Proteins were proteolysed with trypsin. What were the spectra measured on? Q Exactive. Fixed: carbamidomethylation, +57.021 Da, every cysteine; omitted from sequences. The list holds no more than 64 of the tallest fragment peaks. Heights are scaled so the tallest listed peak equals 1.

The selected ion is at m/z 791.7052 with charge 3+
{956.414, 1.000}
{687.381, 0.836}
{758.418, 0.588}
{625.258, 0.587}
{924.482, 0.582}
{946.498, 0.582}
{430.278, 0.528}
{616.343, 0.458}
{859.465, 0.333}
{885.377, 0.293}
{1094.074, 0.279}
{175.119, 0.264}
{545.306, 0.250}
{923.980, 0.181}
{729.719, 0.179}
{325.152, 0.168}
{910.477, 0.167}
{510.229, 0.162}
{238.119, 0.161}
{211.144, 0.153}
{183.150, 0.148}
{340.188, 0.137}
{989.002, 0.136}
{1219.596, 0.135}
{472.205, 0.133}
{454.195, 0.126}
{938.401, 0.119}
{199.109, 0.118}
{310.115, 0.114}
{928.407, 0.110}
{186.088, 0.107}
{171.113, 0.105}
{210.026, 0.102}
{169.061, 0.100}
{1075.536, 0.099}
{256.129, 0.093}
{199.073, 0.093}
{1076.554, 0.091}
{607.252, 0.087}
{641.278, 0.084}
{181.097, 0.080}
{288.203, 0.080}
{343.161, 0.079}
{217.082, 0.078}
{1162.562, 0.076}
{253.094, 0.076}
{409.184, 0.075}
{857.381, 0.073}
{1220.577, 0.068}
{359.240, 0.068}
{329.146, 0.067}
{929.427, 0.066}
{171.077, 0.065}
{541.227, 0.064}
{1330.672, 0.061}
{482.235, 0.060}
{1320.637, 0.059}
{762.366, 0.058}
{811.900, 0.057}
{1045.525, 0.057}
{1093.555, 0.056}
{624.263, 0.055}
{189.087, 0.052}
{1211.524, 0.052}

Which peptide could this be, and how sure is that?
1. DTVGHDPYAPTGSESTAAADAALR (confidence 99%)

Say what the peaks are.
956.414: b9
687.381: y7
758.418: y8
625.258: b6
946.498: y10
430.278: y4
616.343: y6
859.465: y9
885.377: b8
175.119: y1
545.306: y5
510.229: b5
238.119: internal PTG-H2O
1219.596: y13
472.205: internal PTGSE
938.401: b9-H2O
199.109: internal PT
310.115: internal GHD
171.113: internal PT-CO
1075.536: y11
256.129: internal PTG
199.073: b2-H2O
607.252: b6-H2O
181.097: internal PT-H2O
288.203: y2
343.161: internal PTGS
217.082: b2
1162.562: y12
253.094: internal HD
409.184: internal VGHD
857.381: a8
359.240: y3
329.146: internal AAAD
482.235: a5
1320.637: y14
189.087: a2
1211.524: b12

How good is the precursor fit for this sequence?
Theoretical m/z 791.7033; mass error +2.4 ppm.

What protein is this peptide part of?
Zinc knuckle domain-containing protein (BN1205_104640, V4Z8W6), residues 30 to 53.